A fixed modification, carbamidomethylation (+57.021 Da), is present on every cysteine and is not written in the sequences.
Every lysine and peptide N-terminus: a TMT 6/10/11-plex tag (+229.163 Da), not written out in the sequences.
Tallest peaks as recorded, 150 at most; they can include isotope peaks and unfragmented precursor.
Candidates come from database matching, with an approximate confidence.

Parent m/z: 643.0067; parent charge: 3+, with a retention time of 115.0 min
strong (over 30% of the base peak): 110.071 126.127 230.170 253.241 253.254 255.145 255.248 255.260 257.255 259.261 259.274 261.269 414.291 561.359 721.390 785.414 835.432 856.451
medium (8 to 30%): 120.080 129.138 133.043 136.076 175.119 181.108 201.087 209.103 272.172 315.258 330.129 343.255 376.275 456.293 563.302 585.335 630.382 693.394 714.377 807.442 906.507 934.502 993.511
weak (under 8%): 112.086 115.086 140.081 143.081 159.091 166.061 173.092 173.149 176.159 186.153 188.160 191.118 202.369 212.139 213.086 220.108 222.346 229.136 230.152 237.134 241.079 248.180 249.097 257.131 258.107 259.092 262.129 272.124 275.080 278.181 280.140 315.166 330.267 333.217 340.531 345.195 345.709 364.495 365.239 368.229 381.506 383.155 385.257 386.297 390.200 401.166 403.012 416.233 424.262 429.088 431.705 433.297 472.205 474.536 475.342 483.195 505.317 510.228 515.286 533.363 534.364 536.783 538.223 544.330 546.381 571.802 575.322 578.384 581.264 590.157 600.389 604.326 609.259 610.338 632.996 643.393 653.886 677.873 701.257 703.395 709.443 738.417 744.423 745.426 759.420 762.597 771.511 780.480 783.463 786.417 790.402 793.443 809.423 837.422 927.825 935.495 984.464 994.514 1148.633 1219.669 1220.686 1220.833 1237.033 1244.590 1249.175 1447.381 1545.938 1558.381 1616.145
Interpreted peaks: [(175.119, "y1"), (272.172, "y2"), (385.257, "y3"), (456.293, "y4"), (585.335, "y5"), (714.377, "y6"), (785.414, "y7"), (856.451, "y8"), (993.511, "y9"), (343.255, "b1"), (414.291, "b2"), (561.359, "b3"), (721.390, "b4"), (835.432, "b5"), (934.502, "b6"), (571.802, "b8^2"), (255.145, "y2-NH3"), (368.229, "y3-NH3"), (315.258, "a1"), (386.297, "a2"), (533.363, "a3"), (693.394, "a4"), (807.442, "a5"), (906.507, "a6"), (115.086, "internal AA-CO"), (143.081, "internal AA"), (173.092, "internal AE-CO"), (181.108, "internal HA-CO"), (201.087, "internal AE"), (209.103, "internal HA"), (237.134, "internal VH"), (259.092, "internal EE"), (272.124, "internal AAE"), (275.080, "internal CN"), (280.140, "internal HAA"), (330.129, "internal AEE"), (401.166, "internal AAEE"), (110.071, "imm. H"), (112.086, "imm. R-NH3"), (120.080, "imm. F"), (133.043, "imm. C(cam)"), (230.170, "tag ion"), (126.127, "tag reporter"), (129.138, "tag reporter"), (534.364, "a3 13C"), (786.417, "y7 13C"), (994.514, "y9 13C")]
Best match: LAFCNVHAAEEALPR 99%
Mods: only the fixed ones | Precursor mass error: -0.1 ppm | Intensity explained: 56% | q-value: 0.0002 | Protein: Glycerol-3-phosphate dehydrogenase (MGAL_10B063927, A0A8B6FJG6) | Organism: Mytilus galloprovincialis | Observed mass: 1925.998 Da | Residues the ladder does not order: none
Probably mixed in: MKETAEAYLGK [z=3] - y1 376.275, y2 433.297, y3 546.381, y4 709.443, y5 780.480, b6 1148.633, b7 1219.669

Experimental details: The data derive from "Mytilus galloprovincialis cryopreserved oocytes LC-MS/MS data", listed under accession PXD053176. Sample organism: Mytilus galloprovincialis. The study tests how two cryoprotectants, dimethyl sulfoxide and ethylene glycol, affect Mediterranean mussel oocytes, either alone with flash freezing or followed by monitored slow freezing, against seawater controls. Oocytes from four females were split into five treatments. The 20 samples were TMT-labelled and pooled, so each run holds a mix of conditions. Experimental condition: material: oocytes; multiplexed conditions: seawater control, DMSO 1.5 M, ethylene glycol 1.5 M, each cryoprotectant with flash freezing or monitored slow freezing; fraction: 5. Digestion enzyme: trypsin. Acquisition was done on LTQ Orbitrap Elite.